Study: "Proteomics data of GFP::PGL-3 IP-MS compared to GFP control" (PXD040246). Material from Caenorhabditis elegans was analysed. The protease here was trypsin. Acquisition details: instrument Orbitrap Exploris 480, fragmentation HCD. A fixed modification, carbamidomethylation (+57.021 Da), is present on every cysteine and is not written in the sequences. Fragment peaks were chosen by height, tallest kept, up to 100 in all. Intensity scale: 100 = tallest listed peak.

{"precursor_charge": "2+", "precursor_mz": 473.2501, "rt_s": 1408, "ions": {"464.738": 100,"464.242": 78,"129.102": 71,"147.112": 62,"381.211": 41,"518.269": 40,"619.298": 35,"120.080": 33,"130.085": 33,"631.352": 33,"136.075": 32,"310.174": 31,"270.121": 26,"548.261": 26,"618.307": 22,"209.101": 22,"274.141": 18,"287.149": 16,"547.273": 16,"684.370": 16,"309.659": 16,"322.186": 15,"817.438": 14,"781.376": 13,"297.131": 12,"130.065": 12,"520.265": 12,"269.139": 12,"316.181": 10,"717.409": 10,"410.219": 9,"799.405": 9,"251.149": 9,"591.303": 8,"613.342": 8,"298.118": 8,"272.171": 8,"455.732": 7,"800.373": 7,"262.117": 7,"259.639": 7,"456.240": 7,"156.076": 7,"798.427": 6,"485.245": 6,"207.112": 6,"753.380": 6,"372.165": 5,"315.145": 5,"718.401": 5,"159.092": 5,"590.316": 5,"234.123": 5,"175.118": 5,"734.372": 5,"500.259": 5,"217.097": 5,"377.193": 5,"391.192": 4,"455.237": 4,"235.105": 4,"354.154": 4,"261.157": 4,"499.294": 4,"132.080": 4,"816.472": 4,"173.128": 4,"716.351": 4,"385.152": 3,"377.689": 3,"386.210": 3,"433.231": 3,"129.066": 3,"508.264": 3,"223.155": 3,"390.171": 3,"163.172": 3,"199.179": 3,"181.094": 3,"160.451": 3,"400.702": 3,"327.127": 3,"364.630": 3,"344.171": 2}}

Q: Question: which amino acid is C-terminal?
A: K, lysine.

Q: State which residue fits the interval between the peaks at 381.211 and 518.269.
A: Spacing 137.058 -> histidine (H), residue mass 137.059.

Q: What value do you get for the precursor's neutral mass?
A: By the relation M = (m/z − 1.00728) × 2, M is 944.486 Da.

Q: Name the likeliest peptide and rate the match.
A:
  QWLHAYK: 99%

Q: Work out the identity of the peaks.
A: y1 = 147.112, y2 = 310.174, y3 = 381.211, y4 = 518.269, y4++ = 259.639, y5 = 631.352, y5++ = 316.181, y6 = 817.438, b2 = 315.145, y1-H2O = 129.102, y1-NH3 = 130.085, y4-H2O = 500.259, y6-NH3++ = 400.702, b2-H2O = 297.131, b2-NH3 = 298.118, b3-H2O = 410.219, b4-H2O = 547.273, b4-NH3 = 548.261, b4-H2O++ = 274.141, b5-H2O = 618.307, b5-NH3 = 619.298, b5-H2O++ = 309.659, b6-H2O = 781.376, b6-H2O++ = 391.192, a2 = 287.149, parent-H2O++ = 464.242, parent-NH3++ = 464.738, int. AY-CO = 207.112, int. HA = 209.101, int. LH-CO = 223.155, int. AY = 235.105, int. LH = 251.149, int. LHA = 322.186, int. HAY = 372.165, int. LHAY = 485.245, int. WLHA = 508.264, imm(Y) = 136.075, imm(W) = 159.092